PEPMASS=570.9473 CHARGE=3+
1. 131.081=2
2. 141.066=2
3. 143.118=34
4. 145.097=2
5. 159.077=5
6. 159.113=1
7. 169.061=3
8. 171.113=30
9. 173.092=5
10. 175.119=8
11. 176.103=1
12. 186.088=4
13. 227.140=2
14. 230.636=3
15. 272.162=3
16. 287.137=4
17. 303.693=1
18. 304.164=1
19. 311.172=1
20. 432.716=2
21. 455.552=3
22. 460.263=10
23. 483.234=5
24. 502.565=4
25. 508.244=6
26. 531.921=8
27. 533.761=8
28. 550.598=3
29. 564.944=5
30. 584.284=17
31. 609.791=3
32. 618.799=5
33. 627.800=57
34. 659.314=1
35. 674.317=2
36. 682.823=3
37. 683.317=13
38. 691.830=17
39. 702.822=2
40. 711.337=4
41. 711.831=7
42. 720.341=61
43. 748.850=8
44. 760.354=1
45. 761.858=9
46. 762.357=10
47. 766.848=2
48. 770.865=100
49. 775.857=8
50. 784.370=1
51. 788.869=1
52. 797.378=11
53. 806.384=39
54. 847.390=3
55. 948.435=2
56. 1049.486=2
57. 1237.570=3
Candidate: VATGQSTTTSTTDRER, 0.99
Theoretical neutral mass: 1709.8180 Da
Precursor error: +1.2 ppm
Explained intensity: 89%
Bond coverage: 12 of 15
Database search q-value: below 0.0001
Protein match: Lysyl tRNA synthetase-like protein (RAM_08690, A0A9R0U739)
Taxon: Amycolatopsis mediterranei
Observed mass: 1709.820 Da
Ion assignments:
175.119 y1
304.164 y2
460.263 y3
230.636 y3^2+
432.716 y7^2+
483.234 y8^2+
533.761 y9^2+
584.284 y10^2+
627.800 y11^2+
691.830 y12^2+
720.341 y13^2+
770.865 y14^2+
806.384 y15^2+
171.113 b2
272.162 b3
287.137 y2-NH3
659.314 y5-NH3
760.354 y6-NH3
847.390 y7-NH3
948.435 y8-NH3
1049.486 y9-NH3
1237.570 y11-NH3
618.799 y11-H2O^2+
682.823 y12-H2O^2+
683.317 y12-NH3^2+
711.337 y13-H2O^2+
711.831 y13-NH3^2+
761.858 y14-H2O^2+
762.357 y14-NH3^2+
797.378 y15-H2O^2+
311.172 b4-H2O
143.118 a2
564.944 precursor-H2O^3+
131.081 int TG-CO
141.066 int TG-H2O
145.097 int AT-CO
159.077 int TG
173.092 int AT
186.088 int GQ

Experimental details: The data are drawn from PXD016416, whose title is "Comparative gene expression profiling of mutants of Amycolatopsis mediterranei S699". The sample material stems from Amycolatopsis mediterranei S699. Cells lysed in SDS/DTT buffer with heat-freeze cycles and bead beating, acetone/TCA precipitation, trypsin digestion (in-solution or in-gel), nanoLC C18 reversed-phase with data-dependent MS/MS on an Orbitrap. Sample details: material: cells. Peptides were generated by digestion with trypsin. The mass spectrometer was Q Exactive.